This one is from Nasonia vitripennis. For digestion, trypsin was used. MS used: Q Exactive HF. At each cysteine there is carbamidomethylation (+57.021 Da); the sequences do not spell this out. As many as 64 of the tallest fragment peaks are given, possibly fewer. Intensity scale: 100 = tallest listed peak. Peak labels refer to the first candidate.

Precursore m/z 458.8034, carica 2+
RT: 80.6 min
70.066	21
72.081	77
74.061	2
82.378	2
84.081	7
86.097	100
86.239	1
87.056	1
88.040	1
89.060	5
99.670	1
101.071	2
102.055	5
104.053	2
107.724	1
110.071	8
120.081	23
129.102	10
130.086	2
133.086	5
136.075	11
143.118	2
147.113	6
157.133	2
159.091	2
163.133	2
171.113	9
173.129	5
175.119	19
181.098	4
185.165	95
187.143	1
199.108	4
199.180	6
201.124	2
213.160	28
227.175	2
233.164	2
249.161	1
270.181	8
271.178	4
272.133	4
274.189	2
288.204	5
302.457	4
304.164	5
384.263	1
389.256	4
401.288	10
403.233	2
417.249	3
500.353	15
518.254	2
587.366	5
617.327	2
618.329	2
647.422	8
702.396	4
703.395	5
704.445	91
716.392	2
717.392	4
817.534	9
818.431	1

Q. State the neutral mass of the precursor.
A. 915.592 Da, the result of (m/z minus 1.00728) times 2.

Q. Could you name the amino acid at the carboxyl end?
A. Arginine, R.

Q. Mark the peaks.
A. 175.119 is y1 | 288.204 is y2 | 401.288 is y3 | 500.353 is y4 | 647.422 is y5 | 704.445 is y6 | 817.534 is y7 | 213.160 is b2 | 270.181 is b3 | 417.249 is b4 | 271.178 is y2-NH3 | 384.263 is y3-NH3 | 185.165 is a2 | 389.256 is a4 | 143.118 is int(LG-CO) | 171.113 is int(LG) | 199.180 is int(LL-CO) | 227.175 is int(LL) | 304.164 is int(GFV) | 72.081 is immonium V | 86.097 is immonium L/I | 120.081 is immonium F

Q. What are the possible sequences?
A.
- VLGFVLLR (99%)

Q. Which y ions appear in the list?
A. y1, y2, y3, y4, y5, y6 and y7.

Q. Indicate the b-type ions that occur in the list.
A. b2, b3 and b4.